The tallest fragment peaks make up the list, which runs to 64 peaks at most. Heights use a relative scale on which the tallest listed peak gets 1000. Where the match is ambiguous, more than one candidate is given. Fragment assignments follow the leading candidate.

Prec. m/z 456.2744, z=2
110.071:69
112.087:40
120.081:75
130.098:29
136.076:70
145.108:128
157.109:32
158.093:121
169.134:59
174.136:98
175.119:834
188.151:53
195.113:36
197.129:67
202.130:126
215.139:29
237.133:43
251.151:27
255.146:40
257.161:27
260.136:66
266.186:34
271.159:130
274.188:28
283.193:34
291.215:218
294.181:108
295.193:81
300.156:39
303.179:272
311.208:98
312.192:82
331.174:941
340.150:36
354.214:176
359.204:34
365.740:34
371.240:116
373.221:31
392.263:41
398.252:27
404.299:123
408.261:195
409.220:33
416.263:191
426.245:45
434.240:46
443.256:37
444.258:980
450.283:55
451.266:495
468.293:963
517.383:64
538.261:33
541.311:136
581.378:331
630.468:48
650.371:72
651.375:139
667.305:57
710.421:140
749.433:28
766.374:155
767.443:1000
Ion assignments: y1 = 175.119; y2 = 274.188; y3 = 371.240; y4 = 468.293; y5 = 581.378; y6 = 710.421; b1 = 202.130; b2 = 331.174; b3 = 444.258; b4 = 541.311; y1-H2O = 157.109; y1-NH3 = 158.093; y2-NH3 = 257.161; y3-NH3 = 354.214; y4-H2O = 450.283; y4-NH3 = 451.266; b3-H2O = 426.245; a1 = 174.136; a2 = 303.179; a3 = 416.263; internal PV-CO = 169.134; internal PP = 195.113; internal PV = 197.129; internal PPV = 294.181; immonium R-NH3 = 112.087; tag ion = 145.108
Candidate sequences:
#1 [iTRAQ4plex]-GEIPPVR | confident, 99%
Chemical formula: C38[13C]3H70N11[15N]O11; Theoretical neutral mass: 910.5358 Da; Source protein: Ropporin-1 (Ropn1, Q9ESG2); Position in protein: 47-53; Taxon: Mus musculus; Measured neutral mass: 910.534 Da; Residues whose order the peaks leave open: none

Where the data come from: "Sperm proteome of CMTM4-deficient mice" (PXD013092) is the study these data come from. Sample: Mus musculus. Experimental condition: material: sperm; itraq mix: Cmtm4 knockout and wild type. The peptides result from digestion with trypsin. MS instrument: Q Exactive.